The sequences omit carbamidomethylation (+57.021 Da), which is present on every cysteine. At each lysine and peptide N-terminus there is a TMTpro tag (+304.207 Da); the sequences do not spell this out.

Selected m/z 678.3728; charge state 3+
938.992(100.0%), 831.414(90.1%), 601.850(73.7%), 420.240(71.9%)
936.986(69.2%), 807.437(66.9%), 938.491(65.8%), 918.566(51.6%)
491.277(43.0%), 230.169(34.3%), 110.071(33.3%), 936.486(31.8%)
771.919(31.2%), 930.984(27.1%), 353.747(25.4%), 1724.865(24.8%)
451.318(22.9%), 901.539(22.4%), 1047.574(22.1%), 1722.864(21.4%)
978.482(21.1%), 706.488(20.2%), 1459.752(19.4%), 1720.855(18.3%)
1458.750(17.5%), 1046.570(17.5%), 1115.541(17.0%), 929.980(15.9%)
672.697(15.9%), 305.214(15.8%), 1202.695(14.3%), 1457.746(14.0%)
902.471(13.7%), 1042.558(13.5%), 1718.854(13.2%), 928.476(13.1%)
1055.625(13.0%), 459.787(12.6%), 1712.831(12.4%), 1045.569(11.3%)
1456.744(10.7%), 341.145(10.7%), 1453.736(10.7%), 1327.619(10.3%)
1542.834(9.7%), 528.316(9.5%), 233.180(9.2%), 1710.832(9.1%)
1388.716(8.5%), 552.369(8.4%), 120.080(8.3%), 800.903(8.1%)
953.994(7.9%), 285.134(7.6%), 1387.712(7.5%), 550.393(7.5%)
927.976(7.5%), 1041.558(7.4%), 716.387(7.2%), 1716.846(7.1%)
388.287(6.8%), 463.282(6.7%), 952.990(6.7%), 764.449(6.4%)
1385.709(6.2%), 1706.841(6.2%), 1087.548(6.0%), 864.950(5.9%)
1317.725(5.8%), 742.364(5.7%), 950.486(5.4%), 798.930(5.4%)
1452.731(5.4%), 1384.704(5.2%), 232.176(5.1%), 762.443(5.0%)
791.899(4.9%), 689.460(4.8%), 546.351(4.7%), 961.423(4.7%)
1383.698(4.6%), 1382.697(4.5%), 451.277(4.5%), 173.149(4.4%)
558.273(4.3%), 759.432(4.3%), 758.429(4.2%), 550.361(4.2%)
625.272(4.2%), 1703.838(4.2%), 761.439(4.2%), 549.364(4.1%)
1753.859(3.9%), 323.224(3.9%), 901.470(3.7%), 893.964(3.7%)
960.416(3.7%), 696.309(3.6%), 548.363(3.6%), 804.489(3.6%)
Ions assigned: 451.318 = y1 +K | 706.488 = y3 +RV | 353.747 = y3++ | 918.566 = y5 +PD | 459.787 = y5++ | 1055.625 = y6 +H | 528.316 = y6++ | 1202.695 = y7 +F | 601.850 = y7++ | 1317.725 = y8 +D | 1542.834 = y10 +PQ | 771.919 = y10++ | 807.437 = y11++ +A | 420.240 = b1 +D | 491.277 = b2 +A | 716.387 = b4 +PQ | 831.414 = b5 +D | 978.482 = b6 +F | 1115.541 = b7 +H | 558.273 = b7++ | 1327.619 = b9 +PD | 742.364 = b10++ +R | 791.899 = b11++ +V | 689.460 = y3-NH3 | 804.489 = y4-NH3 | 901.539 = y5-NH3 | 451.277 = y5-NH3++ | 798.930 = y11-NH3++ | 463.282 = a2 | 950.486 = a6 | 1087.548 = a7 | 672.697 = precursor-NH3+++ | 285.134 = int. FH | 341.145 = int. PQD | 625.272 = int. PQDFH | 110.071 = immonium H | 120.080 = immonium F | 305.214 = intact tag
Rank 1: DAPQDFHPDRVK - 99%
PTMs: only the fixed ones; Chemical formula: C78[13C]14H143N21[15N]4O26; Calculated monoisotopic mass: 2032.0987 Da; Precursor error: -1.1 ppm; Matched intensity: 49%; Bond coverage: 9 of 11; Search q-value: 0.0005; From protein: Filamin-A (FLNA, P21333); Protein positions: 665-676; Species: Homo sapiens; Residues whose order the peaks leave open: P3-Q4, P8-D9

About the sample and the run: Species: Homo sapiens. Proteins were cut into peptides with trypsin. The fragmentation method was HCD, and the measurements were made on Orbitrap Exploris 480.